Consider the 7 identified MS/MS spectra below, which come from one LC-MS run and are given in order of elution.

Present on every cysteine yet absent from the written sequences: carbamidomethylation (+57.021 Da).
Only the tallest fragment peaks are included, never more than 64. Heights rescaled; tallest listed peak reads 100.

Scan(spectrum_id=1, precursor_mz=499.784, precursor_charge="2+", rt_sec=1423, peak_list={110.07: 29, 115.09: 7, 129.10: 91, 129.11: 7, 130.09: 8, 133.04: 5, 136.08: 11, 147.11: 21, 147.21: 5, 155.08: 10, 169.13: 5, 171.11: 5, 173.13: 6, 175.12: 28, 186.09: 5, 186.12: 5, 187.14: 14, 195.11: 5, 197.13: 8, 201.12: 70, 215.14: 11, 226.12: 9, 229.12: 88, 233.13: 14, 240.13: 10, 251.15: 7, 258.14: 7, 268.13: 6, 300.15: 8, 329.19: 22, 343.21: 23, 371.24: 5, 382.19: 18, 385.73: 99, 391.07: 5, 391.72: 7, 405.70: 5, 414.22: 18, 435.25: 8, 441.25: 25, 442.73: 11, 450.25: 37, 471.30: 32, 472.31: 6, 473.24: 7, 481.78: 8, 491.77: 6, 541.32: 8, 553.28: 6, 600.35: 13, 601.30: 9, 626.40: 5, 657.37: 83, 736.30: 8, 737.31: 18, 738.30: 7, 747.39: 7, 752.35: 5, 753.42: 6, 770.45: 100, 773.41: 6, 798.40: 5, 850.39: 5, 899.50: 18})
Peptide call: VELGEKPAR 0.99
PTMs: none | Backbone bonds with an ion: 8 of 8
Peak assignments: 129.11 immonium R | 171.11 LG internal | 175.12 y1 | 201.12 a2 | 229.12 b2 | 240.13 EK-H2O internal | 258.14 EK internal | 300.15 ELG internal | 329.19 y6^2 | 343.21 y3 | 385.73 y7^2 | 441.25 y8-H2O^2 | 450.25 y8^2 | 471.30 y4 | 600.35 y5 | 657.37 y6 | 753.42 b7 | 770.45 y7 | 899.50 y8

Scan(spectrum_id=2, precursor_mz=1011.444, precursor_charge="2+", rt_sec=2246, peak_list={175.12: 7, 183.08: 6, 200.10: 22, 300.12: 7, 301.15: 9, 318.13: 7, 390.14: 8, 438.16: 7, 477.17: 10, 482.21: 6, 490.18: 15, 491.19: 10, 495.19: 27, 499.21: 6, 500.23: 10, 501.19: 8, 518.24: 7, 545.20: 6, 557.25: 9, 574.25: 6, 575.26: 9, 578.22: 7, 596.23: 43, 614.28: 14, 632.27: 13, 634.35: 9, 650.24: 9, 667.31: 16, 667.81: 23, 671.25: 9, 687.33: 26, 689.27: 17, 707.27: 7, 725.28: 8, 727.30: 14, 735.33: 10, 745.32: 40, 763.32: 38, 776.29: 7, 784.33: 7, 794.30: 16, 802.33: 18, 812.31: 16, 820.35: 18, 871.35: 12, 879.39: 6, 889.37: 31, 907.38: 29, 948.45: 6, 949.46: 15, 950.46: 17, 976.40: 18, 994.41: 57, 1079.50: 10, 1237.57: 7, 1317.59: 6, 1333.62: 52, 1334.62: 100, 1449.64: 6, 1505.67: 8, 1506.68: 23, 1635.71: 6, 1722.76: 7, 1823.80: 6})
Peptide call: AQTSEGDPGTEGEEGTTTVR 0.90
PTMs: none | Backbone bonds with an ion: 8 of 19
Peak assignments: 175.12 y1 | 183.08 b2-NH3 | 200.10 b2 | 301.15 b3 | 499.21 b5-H2O | 574.25 b6 | 634.35 y6 | 667.31 y13^2 | 667.81 y13^2 13C | 689.27 b7 | 949.46 y9 | 950.46 y9 13C | 1333.62 y13 | 1505.67 y15

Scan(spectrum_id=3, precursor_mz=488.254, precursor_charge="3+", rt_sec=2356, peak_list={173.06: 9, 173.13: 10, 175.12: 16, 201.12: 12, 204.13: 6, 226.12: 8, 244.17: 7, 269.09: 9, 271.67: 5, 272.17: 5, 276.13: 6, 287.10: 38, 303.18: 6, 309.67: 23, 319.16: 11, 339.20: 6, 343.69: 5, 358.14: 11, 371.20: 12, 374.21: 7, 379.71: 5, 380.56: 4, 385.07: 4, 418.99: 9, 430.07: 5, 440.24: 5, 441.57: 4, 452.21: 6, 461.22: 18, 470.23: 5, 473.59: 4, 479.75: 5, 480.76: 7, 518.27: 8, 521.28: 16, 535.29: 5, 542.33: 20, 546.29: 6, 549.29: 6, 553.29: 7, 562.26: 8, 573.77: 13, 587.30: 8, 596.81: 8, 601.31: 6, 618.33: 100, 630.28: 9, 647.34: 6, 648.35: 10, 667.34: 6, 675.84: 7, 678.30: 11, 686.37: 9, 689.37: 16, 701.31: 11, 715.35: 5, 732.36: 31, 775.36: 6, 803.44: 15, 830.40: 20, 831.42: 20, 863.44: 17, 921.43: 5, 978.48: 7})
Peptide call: RVDFCKDPGAIGK 0.90
PTMs: only the fixed ones | Backbone bonds with an ion: 6 of 12
Peak assignments: 204.13 y2 | 271.67 y6^2 | 371.20 b3 | 452.21 b7-H2O^2 | 461.22 b7^2 | 518.27 b4 | 542.33 y6 | 573.77 b10^2 | 678.30 b5 | 921.43 b7
Likely interfering peptide: DGNAPFAQR/2 at m/z 488.24, with 173.06 b2 | 175.12 y1 | 287.10 b3 | 303.18 y2 | 358.14 b4 | 374.21 y3 | 521.28 y4 | 618.33 y5 | 689.37 y6

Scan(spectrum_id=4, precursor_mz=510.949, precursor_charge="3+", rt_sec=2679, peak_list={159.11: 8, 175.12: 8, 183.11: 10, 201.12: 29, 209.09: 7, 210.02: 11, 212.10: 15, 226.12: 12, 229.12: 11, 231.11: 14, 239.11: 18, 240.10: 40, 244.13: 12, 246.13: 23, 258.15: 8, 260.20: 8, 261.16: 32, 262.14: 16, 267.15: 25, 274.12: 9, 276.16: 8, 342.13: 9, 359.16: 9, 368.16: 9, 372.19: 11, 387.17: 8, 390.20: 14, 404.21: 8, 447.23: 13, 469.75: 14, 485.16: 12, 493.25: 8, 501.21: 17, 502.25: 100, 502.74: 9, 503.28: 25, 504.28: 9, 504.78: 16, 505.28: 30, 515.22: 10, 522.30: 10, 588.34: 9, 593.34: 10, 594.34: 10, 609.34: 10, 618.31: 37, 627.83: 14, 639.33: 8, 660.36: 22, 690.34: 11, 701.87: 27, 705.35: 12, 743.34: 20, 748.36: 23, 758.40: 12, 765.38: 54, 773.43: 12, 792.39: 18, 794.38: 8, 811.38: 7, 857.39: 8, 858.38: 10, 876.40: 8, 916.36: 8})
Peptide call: KSVEEGKIDGIIDK 0.90
PTMs: none | Backbone bonds with an ion: 4 of 13
Peak assignments: 244.13 y2-H2O | 262.14 y2 | 505.28 precursor-NH3^3 | 660.36 y6 | 701.87 y13^2 | 758.40 b7 | 773.43 y7

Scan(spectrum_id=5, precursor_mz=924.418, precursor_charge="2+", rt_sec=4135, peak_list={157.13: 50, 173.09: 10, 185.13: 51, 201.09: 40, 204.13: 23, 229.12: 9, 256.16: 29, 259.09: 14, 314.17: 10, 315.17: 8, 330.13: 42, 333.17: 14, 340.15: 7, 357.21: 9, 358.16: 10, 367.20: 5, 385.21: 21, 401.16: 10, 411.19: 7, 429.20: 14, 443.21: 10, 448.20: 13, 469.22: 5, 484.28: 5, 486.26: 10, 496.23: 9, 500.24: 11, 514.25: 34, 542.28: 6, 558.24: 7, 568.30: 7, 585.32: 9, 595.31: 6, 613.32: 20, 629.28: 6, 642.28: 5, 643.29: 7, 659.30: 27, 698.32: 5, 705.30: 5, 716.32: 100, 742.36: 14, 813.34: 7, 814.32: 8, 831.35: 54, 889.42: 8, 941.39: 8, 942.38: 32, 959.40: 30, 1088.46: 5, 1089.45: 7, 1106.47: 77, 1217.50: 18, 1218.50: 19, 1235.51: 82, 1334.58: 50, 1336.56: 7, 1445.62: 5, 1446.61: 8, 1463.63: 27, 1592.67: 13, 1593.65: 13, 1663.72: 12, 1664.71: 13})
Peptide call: ALAEEVEFQDGPNDEGK 0.99
PTMs: none | Backbone bonds with an ion: 13 of 16
Peak assignments: 157.13 a2 | 173.09 AE-CO internal | 185.13 b2 | 201.09 AE internal | 204.13 y2 | 229.12 EV internal | 256.16 b3 | 259.09 EE internal | 314.17 LAE internal | 315.17 y3-H2O | 330.13 AEE internal | 333.17 y3 | 340.15 EEV-H2O internal | 357.21 a4 | 358.16 EEV internal | 367.20 b4-H2O | 385.21 b4 | 429.20 AEEV internal | 443.21 LAEE internal | 448.20 y4 | 486.26 a5 | 496.23 b5-H2O | 514.25 b5 | 585.32 a6 | 613.32 b6 | 642.28 y6-NH3 | 659.30 y6 | 716.32 y7 | 742.36 b7 | 813.34 y8-H2O | 814.32 y8-NH3 | 831.35 y8 | 889.42 b8 | 941.39 y9-H2O | 942.38 y9-NH3 | 959.40 y9 | 1088.46 y10-H2O | 1089.45 y10-NH3 | 1106.47 y10 | 1217.50 y11-H2O | 1218.50 y11-NH3 | 1235.51 y11 | 1334.58 y12 | 1445.62 y13-H2O | 1446.61 y13-NH3 | 1463.63 y13 | 1592.67 y14

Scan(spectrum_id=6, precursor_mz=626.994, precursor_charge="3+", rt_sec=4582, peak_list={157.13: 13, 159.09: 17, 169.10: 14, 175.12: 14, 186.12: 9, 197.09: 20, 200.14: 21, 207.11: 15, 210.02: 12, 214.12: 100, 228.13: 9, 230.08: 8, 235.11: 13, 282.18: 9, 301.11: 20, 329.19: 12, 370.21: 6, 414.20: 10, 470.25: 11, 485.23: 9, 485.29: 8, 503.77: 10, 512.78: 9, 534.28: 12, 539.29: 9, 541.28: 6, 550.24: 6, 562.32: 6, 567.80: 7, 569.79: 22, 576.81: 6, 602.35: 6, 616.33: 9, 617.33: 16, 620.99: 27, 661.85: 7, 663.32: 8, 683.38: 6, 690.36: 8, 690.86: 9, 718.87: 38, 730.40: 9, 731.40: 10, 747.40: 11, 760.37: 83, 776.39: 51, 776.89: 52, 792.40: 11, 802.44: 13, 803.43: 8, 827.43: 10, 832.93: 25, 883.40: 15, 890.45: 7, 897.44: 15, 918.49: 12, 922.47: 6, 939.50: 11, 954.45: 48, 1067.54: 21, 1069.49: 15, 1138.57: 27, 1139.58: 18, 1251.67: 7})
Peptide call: QEQELQALHAELSQVR 0.90
PTMs: none | Backbone bonds with an ion: 8 of 15
Peak assignments: 175.12 y1 | 470.25 y8^2 | 562.32 y10^2 | 602.35 y5 | 617.33 y11-H2O^2 | 620.99 precursor-H2O^3 | 731.40 y6 | 747.40 y13^2 | 802.44 y7 | 922.47 b8-H2O | 939.50 y8 | 1251.67 y11

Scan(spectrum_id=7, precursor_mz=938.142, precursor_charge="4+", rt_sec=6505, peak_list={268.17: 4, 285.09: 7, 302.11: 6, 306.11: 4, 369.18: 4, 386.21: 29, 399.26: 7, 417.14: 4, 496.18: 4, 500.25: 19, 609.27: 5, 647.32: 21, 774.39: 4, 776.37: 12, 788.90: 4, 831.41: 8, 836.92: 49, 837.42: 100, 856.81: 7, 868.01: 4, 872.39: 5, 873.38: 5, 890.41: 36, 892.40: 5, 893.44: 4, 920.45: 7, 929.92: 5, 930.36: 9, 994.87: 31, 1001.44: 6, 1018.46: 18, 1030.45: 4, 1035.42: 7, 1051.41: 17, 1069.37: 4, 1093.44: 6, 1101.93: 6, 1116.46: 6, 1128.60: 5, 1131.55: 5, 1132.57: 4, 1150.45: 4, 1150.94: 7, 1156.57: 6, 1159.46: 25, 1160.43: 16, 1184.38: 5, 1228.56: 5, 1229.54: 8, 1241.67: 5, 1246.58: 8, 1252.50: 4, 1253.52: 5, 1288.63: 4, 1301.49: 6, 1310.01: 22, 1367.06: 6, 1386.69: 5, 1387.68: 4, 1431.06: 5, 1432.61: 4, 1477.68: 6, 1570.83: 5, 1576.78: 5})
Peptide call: DGEGHLDDDDDERENFEITDWDLQNEFNPNR 0.99
PTMs: none | Backbone bonds with an ion: 18 of 30
Peak assignments: 302.11 DW internal | 369.18 y3-NH3 | 386.21 y3 | 417.14 DWD internal | 496.18 b5 | 500.25 y4 | 609.27 b6 | 647.32 y5 | 776.37 y6 | 856.81 b15^2 | 872.39 y7-H2O | 873.38 y7-NH3 | 890.41 y7 | 930.36 b16^2 | 994.87 b17^2 | 1001.44 y8-NH3 | 1018.46 y8 | 1051.41 b18^2 | 1069.37 b10 | 1093.44 b19-NH3^2 | 1101.93 b19^2 | 1131.55 y9 | 1150.45 b20-H2O^2 | 1150.94 b20-NH3^2 | 1159.46 b20^2 | 1184.38 b11 | 1228.56 y10-H2O | 1229.54 y10-NH3 | 1246.58 y10 | 1252.50 b21^2 | 1301.49 b22-NH3^2 | 1310.01 b22^2

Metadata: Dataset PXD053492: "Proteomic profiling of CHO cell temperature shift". Sampled organism(s): Cricetulus griseus. Digestion enzyme: trypsin. Mass spectrometer Orbitrap Eclipse, fragmentation HCD.